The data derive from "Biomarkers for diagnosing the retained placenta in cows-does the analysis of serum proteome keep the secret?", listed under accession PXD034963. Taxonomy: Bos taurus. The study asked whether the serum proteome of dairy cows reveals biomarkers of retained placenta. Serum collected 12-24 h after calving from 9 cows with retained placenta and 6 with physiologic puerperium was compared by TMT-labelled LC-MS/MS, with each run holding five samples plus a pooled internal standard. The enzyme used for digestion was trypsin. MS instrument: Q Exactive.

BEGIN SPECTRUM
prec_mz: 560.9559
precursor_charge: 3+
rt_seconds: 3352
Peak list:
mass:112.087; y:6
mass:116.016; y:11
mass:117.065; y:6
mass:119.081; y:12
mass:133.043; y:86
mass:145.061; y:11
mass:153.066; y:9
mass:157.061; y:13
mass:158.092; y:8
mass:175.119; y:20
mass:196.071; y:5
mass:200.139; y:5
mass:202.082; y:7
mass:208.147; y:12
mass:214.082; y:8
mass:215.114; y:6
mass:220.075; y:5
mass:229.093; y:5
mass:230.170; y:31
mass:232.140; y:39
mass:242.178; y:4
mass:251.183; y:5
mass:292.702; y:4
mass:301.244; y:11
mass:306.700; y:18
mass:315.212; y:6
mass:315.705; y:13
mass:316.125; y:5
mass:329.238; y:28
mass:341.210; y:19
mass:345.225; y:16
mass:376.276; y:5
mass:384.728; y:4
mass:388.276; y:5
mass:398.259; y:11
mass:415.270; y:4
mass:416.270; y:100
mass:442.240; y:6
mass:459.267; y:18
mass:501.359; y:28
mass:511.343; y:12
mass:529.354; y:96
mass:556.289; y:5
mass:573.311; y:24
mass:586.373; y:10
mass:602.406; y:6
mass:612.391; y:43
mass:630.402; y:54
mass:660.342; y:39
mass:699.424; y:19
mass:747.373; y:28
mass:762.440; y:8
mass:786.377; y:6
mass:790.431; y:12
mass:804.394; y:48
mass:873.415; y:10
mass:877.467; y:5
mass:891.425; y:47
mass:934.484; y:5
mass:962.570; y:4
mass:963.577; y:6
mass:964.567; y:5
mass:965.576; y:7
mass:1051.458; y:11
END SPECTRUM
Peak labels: 416.270 = b2; 529.354 = b3; 133.043 = imm. C(cam); 630.402 = b4; 804.394 = y8; 891.425 = y9; 612.391 = b4-H2O; 232.140 = y2; 660.342 = y6; 230.170 = tag ion; 329.238 = b1; 747.373 = y7; 501.359 = a3; 573.311 = y5; 175.119 = y1; 459.267 = y4; 345.225 = y3; 790.431 = b5; 511.343 = b3-H2O; 398.259 = b2-H2O; 301.244 = a1; 1051.458 = y10; 145.061 = int. SG; 873.415 = y9-H2O; 158.092 = y1-NH3; 762.440 = a5; 202.082 = int. SN; 442.240 = y4-NH3; 215.114 = y2-NH3; 786.377 = y8-H2O; 117.065 = int. SG-CO; 602.406 = a4; 112.087 = imm. R-NH3; 229.093 = int. NN; 388.276 = a2; 316.125 = int. SNN; 934.484 = b7; 877.467 = b6
Sequence: [TMT6plex]-VSITC[Carbamidomethyl]SGSSNNIGR - confident
Monoisotopic mass: 1679.8464 Da
Precursor mass error: -0.3 ppm
Matched intensity: 81%
Cleavages seen: 13 of 13
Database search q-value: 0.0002
Observed mass: 1679.846 Da
Order taken from the database: none